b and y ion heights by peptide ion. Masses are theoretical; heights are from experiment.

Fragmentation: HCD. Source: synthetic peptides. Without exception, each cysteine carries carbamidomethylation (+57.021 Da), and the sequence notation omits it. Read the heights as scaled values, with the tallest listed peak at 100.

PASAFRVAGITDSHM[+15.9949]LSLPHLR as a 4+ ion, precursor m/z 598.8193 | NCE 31
169.10(63.57) = b2
175.12(27.03) = y1
256.13(10.50) = b3
261.66(5.76) = y4++
288.20(7.40) = y2
400.72(8.36) = b8++
429.24(7.06) = b9++
470.91(18.75) = b14+++
485.78(4.93) = b10++
519.92(37.50) = b15+++
522.31(71.34) = y4
557.62(10.25) = b16+++
560.31(17.18) = y9++
586.63(18.18) = b17+++
593.81(27.88) = b12++
603.82(48.41) = y10++
635.40(14.89) = y5
637.33(8.14) = b13++
689.37(9.51) = y18+++
705.86(14.17) = b14++
711.86(13.37) = y12++
713.05(8.58) = y19+++
722.43(49.46) = y6
742.06(100.00) = y20+++
765.74(80.32) = y21+++
779.38(16.66) = b15++
835.51(37.33) = y7
857.46(8.35) = b9
982.55(14.56) = y8

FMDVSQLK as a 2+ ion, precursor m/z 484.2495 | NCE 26
147.11(2.84) = y1
260.20(3.53) = y2
279.12(11.85) = b2
388.26(1.72) = y3
394.14(8.95) = b3
410.72(1.74) = y7++
475.29(13.28) = y4
493.21(0.45) = b4
574.36(12.34) = y5
689.38(100.00) = y6
820.42(26.20) = y7

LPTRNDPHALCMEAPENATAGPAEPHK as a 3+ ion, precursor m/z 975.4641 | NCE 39
147.11(4.59) = y1
211.14(2.62) = b2
284.17(14.62) = y2
381.22(31.30) = y3
466.24(23.61) = b8++
468.29(2.96) = b4
501.76(16.88) = b9++
558.30(5.75) = b10++
582.34(3.27) = b5
638.32(6.20) = b11++
678.36(7.57) = y6
697.36(100.00) = b6
703.84(3.66) = b12++
735.38(13.11) = y7
768.36(4.49) = b13++
794.42(8.51) = b7
803.88(2.79) = b14++
806.42(8.06) = y8
907.46(5.36) = y9
931.47(6.67) = b8
1002.51(4.61) = b9
1318.64(6.77) = y13
1535.71(5.02) = b13

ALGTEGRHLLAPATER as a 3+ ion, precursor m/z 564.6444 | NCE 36
175.12(12.60) = y1
185.13(10.04) = b2
242.15(3.11) = b3
287.15(9.70) = y5++
322.67(0.80) = y6++
405.21(3.32) = y3
411.71(7.70) = b8++
468.26(8.34) = b9++
476.25(5.29) = y4
504.29(0.68) = y9++
524.80(3.20) = b10++
573.30(36.47) = y5
582.34(0.59) = y10++
610.85(16.47) = y11++
644.34(20.78) = y6
675.37(8.25) = y12++
685.36(3.36) = b7
725.89(11.57) = y13++
754.40(100.00) = y14++
757.42(18.08) = y7
810.94(5.31) = y15++
822.42(9.81) = b8
870.50(5.80) = y8
935.51(6.00) = b9
1007.56(6.43) = y9
1048.59(0.71) = b10

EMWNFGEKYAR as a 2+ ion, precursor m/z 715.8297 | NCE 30
175.12(20.29) = y1
246.16(11.46) = y2
261.09(24.78) = b2
409.22(18.76) = y3
435.73(12.26) = y7++
447.17(13.22) = b3
492.75(23.75) = y8++
537.31(22.31) = y4
561.21(9.61) = b4
585.79(89.06) = y9++
651.31(30.27) = y10++
666.36(7.93) = y5
708.28(4.01) = b5
723.38(100.00) = y6
870.45(72.75) = y7
984.49(83.69) = y8
1170.57(49.90) = y9

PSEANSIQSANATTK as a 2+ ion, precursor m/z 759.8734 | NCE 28
147.11(9.80) = y1
185.09(28.86) = b2
248.16(21.13) = y2
314.13(34.57) = b3
349.21(22.81) = y3
385.17(47.39) = b4
420.25(11.88) = y4
499.21(31.57) = b5
534.29(22.71) = y5
586.25(17.29) = b6
605.33(17.22) = y6
667.83(3.37) = y13++
692.36(63.33) = y7
699.33(15.52) = b7
711.35(5.69) = y14++
820.42(100.00) = y8
827.39(14.90) = b8
914.42(3.72) = b9
933.50(45.39) = y9
985.46(4.16) = b10
1020.53(48.02) = y10
1099.50(4.18) = b11
1134.57(52.69) = y11
1170.54(5.61) = b12
1205.61(30.76) = y12
1271.59(3.44) = b13
1334.65(17.64) = y13
1372.63(1.48) = b14
1421.69(17.93) = y14

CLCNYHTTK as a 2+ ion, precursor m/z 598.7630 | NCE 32
147.11(20.68) = y1
248.16(11.87) = y2
274.12(25.88) = b2
349.21(30.44) = y3
462.21(12.04) = y7++
486.27(20.87) = y4
548.20(11.10) = b4
763.37(23.82) = y6
923.40(100.00) = y7
1036.49(18.93) = y8

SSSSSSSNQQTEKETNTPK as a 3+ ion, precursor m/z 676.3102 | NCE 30
147.11(1.61) = y1
175.07(55.27) = b2
244.17(27.22) = y2
262.10(5.75) = b3
345.21(5.27) = y3
349.14(3.20) = b4
409.22(1.33) = y7++
436.17(2.29) = b5
459.26(2.57) = y4
524.27(3.73) = y9++
560.30(6.14) = y5
588.30(3.69) = y10++
652.33(7.14) = y11++
689.35(6.50) = y6
709.35(18.16) = y12++
752.87(47.68) = y13++
796.38(83.79) = y14++
817.44(7.14) = y7
839.90(100.00) = y15++
883.41(77.93) = y16++
926.93(97.41) = y17++
946.48(4.12) = y8
970.45(5.02) = y18++
1047.53(6.79) = y9
1175.59(4.55) = y10
1303.65(1.55) = y11

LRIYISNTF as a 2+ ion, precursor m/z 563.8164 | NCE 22
166.09(77.88) = y1
267.13(50.68) = y2
270.19(5.55) = b2
381.18(4.38) = y3
383.28(6.01) = b3
430.75(13.23) = b7++
468.21(17.07) = y4
481.28(100.00) = b8++
546.34(11.46) = b4
581.29(6.71) = y5
659.42(81.59) = b5
746.46(33.35) = b6
860.50(93.80) = b7
961.55(85.45) = b8

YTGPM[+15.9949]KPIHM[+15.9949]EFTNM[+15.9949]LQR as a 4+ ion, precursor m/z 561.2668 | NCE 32
175.12(39.89) = y1
208.63(2.54) = y3++
265.12(40.04) = b2
282.15(7.74) = y4++
303.18(92.97) = y2
322.14(5.98) = b3
339.17(6.03) = y5++
416.26(100.00) = y3
439.87(3.65) = b11+++
463.23(8.25) = y7++
516.91(4.19) = y12+++
521.26(7.53) = b9++
522.58(2.90) = b13+++
527.75(8.36) = y8++
563.30(33.52) = y4
594.78(5.47) = b10++
601.27(5.87) = y9++
608.62(4.67) = y14+++
640.98(2.95) = y15+++
659.30(17.91) = b11++
659.98(5.53) = y16+++
669.80(2.97) = y10++
677.34(19.51) = y5
694.32(9.92) = b6
726.34(4.79) = y11++
732.84(11.66) = b12++
774.87(19.27) = y12++
778.39(10.31) = y6
783.36(11.60) = b13++
840.38(30.76) = b14++
904.46(4.57) = b8
925.46(6.15) = y7
1054.50(3.47) = y8

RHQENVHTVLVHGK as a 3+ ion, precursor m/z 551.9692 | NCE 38
147.11(72.66) = y1
204.13(100.00) = y2
276.14(22.83) = b4++
294.17(12.70) = b2
333.16(93.07) = b5++
341.19(90.33) = y3
440.26(13.84) = y4
445.76(19.17) = y8++
451.22(43.51) = b7++
501.75(85.69) = b8++
551.27(89.40) = b4
551.28(89.40) = b9++
553.35(30.88) = y5
607.82(61.72) = b10++
652.41(27.17) = y6
657.36(15.62) = b11++
665.31(95.56) = b5
753.46(46.12) = y7
764.38(89.01) = b6
890.52(18.10) = y8